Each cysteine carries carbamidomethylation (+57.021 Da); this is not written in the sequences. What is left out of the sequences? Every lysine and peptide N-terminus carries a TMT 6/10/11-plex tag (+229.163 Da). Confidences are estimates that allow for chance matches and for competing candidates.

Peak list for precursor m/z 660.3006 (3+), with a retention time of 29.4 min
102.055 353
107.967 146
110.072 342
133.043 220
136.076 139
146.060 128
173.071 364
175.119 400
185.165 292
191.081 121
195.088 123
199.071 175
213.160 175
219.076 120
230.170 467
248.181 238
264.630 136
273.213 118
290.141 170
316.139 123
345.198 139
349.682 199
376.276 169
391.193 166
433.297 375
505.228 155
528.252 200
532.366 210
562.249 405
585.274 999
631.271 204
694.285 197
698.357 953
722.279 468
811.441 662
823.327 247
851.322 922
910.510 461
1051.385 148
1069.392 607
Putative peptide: DCGCEW[Dioxidation]VILGHSER
Posterior probability: 0.90
Elemental formula: C79[13C]4H128N23[15N]O28S2
Monoisotopic mass: 1977.8876 Da
Precursor mass error: -3.8 ppm
Explained intensity: 77%
Backbone bonds with an ion: 12 of 13
Protein match: Triosephosphate isomerase (E2IQA7)
Location: 85-98
Fragment annotation:
mz,ion
102.055,immonium E
110.072,immonium H
133.043,immonium C(cam)
175.119,y1
185.165,int(VI-CO)
195.088,int(GH)
213.160,int(VI)
230.170,cleaved tag
264.630,y4++
345.198,b1
349.682,y6++
391.193,y3
505.228,b2
528.252,y4
562.249,b3
585.274,y5
694.285,a4
698.357,y6
722.279,b4
811.441,y7
823.327,a5
851.322,b5
910.510,y8
1051.385,b6-H2O
1069.392,b6

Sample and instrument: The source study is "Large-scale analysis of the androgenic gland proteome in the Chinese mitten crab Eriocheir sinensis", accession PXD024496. Derived from Eriocheir sinensis. The sample: material: androgenic gland. The proteins had been digested by trypsin. The mass spectrometer used was Q Exactive HF, with HCD as the fragmentation method.